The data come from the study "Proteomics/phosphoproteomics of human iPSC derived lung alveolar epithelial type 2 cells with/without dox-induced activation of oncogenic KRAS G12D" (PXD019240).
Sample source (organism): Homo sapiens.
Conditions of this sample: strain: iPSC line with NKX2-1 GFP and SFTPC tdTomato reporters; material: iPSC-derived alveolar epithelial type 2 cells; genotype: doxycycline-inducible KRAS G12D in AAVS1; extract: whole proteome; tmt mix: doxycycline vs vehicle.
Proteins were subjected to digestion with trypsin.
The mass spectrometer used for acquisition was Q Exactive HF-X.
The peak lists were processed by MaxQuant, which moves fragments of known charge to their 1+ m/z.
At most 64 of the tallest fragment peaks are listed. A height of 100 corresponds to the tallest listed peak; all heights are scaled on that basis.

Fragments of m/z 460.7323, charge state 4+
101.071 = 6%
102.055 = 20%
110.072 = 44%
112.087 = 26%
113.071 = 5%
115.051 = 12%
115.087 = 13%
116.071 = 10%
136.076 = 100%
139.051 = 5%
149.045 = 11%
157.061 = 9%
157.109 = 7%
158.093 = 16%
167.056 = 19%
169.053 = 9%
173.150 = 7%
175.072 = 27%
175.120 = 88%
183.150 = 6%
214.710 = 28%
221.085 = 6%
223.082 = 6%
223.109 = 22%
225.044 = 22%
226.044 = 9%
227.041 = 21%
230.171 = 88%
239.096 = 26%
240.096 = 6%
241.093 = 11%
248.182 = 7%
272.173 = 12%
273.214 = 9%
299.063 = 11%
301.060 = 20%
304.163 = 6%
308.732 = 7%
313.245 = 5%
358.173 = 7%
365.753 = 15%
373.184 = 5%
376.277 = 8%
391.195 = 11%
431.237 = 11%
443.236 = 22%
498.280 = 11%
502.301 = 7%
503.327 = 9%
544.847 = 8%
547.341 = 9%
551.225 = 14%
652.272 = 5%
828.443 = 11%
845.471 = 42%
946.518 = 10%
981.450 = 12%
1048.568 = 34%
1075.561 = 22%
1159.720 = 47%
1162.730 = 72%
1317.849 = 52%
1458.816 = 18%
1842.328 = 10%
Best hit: RTDK(+229.16)DTEITC(+57.02)SER
Estimated confidence: high, 99%
Molecular formula: C70[13C]4H127N22[15N]O29S
Theoretical neutral mass: 1838.8995 Da
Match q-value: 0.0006
From protein: Epithelial cell adhesion molecule (EPCAM, P16422)
Observed mass: 1838.900 Da
Fragment matches: immonium E (102.055), immonium R-NH3 (112.087), y1-H2O (157.109), y1-NH3 (158.093), y1 (175.120), tag ion (230.171), y2 (304.163), b3 (373.184), y3 (391.195), y4 (551.225), y5 (652.272), b5-NH3 (828.443), b5 (845.471), b6 (946.518), b7 (1075.561)